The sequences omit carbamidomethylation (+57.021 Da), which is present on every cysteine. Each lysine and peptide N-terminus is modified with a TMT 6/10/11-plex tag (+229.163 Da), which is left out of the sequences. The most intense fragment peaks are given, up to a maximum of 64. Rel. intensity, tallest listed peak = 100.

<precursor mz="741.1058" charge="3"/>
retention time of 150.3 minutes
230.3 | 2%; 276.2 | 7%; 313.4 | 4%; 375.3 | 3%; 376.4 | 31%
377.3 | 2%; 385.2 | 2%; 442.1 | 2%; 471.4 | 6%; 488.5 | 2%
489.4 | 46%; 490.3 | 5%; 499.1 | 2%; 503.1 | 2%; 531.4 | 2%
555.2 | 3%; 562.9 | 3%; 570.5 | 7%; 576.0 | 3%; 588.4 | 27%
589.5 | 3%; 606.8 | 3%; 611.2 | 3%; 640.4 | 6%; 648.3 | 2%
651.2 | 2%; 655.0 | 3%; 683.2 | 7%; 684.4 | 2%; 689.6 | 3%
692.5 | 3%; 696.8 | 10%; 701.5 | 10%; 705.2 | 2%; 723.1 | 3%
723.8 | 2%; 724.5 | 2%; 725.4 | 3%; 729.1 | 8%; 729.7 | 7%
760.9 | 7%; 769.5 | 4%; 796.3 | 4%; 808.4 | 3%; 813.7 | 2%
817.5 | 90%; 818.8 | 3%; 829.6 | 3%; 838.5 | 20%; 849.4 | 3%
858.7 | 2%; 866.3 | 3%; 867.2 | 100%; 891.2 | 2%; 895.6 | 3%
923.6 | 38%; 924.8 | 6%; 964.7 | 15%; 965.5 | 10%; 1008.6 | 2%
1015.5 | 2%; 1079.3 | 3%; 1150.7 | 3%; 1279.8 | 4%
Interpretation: AFYNLPSGAELQLVLK
P(correct): 0.99
Chemical formula: C99[13C]8H171N21[15N]2O27
Calculated mass: 2220.2924 Da
Precursor error: +1.4 ppm
Share of listed intensity explained: 74%
Bond coverage: 9 of 15
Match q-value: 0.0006
Taxon: Paratrimastix pyriformis
Residues the ladder does not order: A1-N4, P6-A9
Explained peaks: y1 (376.4) | y1 isotope (377.3) | y2-H2O (471.4) | y2 (489.4) | y2 isotope (490.3) | y3-H2O (570.5) | b9++ (576.0) | y3 (588.4) | y3 isotope (589.5) | b10++ (640.4) | y11++ (692.5) | b11++ (696.8) | y4 (701.5) | b4 (725.4) | b12++ (760.9) | b13++ (817.5) | y5 (829.6) | b5 (838.5) | b14++ (867.2) | b15++ (923.6) | b9 (1150.7) | b10 (1279.8)

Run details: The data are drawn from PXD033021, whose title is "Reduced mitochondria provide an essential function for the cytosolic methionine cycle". The material is from Paratrimastix pyriformis. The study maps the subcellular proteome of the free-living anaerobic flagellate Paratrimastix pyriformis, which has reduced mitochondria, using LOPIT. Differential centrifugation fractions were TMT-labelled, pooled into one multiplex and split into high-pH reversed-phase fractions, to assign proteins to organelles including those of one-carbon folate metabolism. Conditions of this sample: material: cells; tmt channels: differential centrifugation subcellular fractions (LOPIT). The sample was digested using trypsin. Instrument and fragmentation method: Orbitrap Fusion, CID. Fragments were measured at unit resolution, so match them within 0.5 m/z.